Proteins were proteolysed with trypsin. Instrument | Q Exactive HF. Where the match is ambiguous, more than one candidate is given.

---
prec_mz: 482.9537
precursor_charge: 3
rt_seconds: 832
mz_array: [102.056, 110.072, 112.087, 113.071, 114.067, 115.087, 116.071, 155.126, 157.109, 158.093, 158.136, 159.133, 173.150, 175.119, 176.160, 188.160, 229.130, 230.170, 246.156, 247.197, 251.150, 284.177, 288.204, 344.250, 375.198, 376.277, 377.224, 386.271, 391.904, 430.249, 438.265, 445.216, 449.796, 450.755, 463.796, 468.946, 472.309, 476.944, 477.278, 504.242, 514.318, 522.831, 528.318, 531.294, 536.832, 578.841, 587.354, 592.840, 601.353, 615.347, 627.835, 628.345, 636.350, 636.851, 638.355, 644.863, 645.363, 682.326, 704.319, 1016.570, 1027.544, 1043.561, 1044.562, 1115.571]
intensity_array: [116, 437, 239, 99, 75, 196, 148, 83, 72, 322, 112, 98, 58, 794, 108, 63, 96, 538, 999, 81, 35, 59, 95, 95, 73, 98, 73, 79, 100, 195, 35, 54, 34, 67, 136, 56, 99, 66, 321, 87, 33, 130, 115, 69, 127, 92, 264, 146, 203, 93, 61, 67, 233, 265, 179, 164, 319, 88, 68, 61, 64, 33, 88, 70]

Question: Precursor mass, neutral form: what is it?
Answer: From (m/z − 1.00728) × 3 we get 1445.839 Da.

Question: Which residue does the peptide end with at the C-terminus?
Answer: Arginine [R].

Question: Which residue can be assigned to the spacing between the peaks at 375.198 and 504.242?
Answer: Measured gap 129.044 versus residue mass 129.043: a match to glutamate (E).

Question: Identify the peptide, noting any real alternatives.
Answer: (tmt)-RK(tmt)AEEEAR, firm, 99%

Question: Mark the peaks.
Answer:
ion	m/z
y_1+	175.119
y_2+	246.156
y_3+	375.198
y_4+	504.242
y_6+	704.319
y_7++	531.294
b_1+	386.271
b_4++	472.309
b_5++	536.832
b_6++	601.353
y_1-H2O+	157.109
y_1-NH3+	158.093
y_2-NH3+	229.130
y_7-H2O+	1043.561
y_7-NH3+	1044.562
b_4-NH3++	463.796
b_5-NH3++	528.318
b_6-NH3++	592.840
prec-NH3+++	477.278
imm. E	102.056
imm. R-NH3	112.087
cleaved tag	230.170

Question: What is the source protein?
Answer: Nexilin (Nexn, Q7TPW1), residues 258 to 265.

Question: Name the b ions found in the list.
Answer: b1, b4, b5 and b6.

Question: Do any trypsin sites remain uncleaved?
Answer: Total missed: 2 (after R1 and K2).